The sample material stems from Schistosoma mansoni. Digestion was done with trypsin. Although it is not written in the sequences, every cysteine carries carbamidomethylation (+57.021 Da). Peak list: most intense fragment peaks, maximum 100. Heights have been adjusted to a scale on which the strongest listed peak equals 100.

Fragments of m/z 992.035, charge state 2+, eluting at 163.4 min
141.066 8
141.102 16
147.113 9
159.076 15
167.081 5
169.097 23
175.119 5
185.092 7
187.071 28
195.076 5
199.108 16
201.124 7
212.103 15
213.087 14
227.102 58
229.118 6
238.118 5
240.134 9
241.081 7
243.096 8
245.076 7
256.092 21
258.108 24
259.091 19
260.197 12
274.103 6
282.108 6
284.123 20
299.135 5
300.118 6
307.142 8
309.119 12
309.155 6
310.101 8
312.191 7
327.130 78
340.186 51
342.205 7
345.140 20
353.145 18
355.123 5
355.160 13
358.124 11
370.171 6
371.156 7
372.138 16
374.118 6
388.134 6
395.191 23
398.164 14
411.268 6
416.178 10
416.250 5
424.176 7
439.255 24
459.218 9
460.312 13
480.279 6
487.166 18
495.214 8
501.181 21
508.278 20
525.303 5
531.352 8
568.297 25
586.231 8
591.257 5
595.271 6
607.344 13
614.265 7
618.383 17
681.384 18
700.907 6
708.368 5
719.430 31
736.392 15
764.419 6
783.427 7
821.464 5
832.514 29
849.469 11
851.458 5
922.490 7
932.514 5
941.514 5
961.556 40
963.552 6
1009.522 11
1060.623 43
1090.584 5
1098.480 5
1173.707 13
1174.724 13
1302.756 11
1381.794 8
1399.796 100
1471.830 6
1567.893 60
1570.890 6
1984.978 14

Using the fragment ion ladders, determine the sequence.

With a charge of 2+, the precursor at m/z 992.035 amounts to 1982.055 Da as a neutral molecule.

y-ion ladder, read starting at the C-terminus, from H2O plus a proton (19.018):
y1 147.113: +128.095 = K
y2 260.197: +113.084 = L/I
y4 460.312: +200.115 = a gap that may be L/I + S, or T + V (this step gives no order)
y5 531.352: +71.040 = A
y6 618.383: +87.031 = S
y7 719.430: +101.047 = T
y8 832.514: +113.084 = L/I
y9 961.556: +129.042 = E
y10 1060.623: +99.067 = V
y11 1173.707: +113.084 = L/I
y12 1302.756: +129.049 = E
y13 1399.796: +97.040 = P
y15 1567.893: +168.097 = a gap that may be A + P (this step gives no order)
MH+ - last y ion: 415.17 = a gap, left open

The b series goes from the N-terminus, and its starting value is a proton (1.007):
b? 187.071: +186.064 = a gap that may be W, or A + D, or E + G (this step gives no order)
b? 258.108: +71.037 = A
b? 345.140: +87.032 = S
b? 416.178: +71.038 = A

Result: (186.064 Da)ASA(168.097 Da)PELVELTSA(200.115 Da)LK, incomplete where a mass is shown. L = Leu or Ile.

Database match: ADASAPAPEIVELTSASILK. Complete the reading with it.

The gap of 186.064 is AD, calculated 186.064.
The gap of 168.097 is PA, calculated 168.090.
The gap of 200.115 is SI, calculated 200.116.
Calculated mass 1982.057 Da; observed 1982.055 Da.

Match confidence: near certain, 99%
Peak identities: 147.113 y1 | 260.197 y2 | 460.312 y4 | 531.352 y5 | 618.383 y6 | 719.430 y7 | 832.514 y8 | 961.556 y9 | 1060.623 y10 | 1173.707 y11 | 1302.756 y12 | 1399.796 y13 | 1567.893 y15 | 187.071 b2 | 258.108 b3 | 345.140 b4 | 416.178 b5 | 1381.794 y13-H2O | 327.130 b4-H2O | 398.164 b5-H2O | 495.214 b6-H2O | 159.076 a2 | 141.102 int(AP-CO) | 169.097 int(AP) | 199.108 int(PE-CO) | 201.124 int(SI) | 227.102 int(PE) | 229.118 int(VE) | 240.134 int(APA) | 256.092 int(DAS-H2O) | 274.103 int(DAS) | 340.186 int(PEI) | 342.205 int(EIV) | 395.191 int(PAPE) | 439.255 int(PEIV) | 508.278 int(PAPEI) | 568.297 int(PEIVE) | 607.344 int(PAPEIV) | 681.384 int(PEIVEL)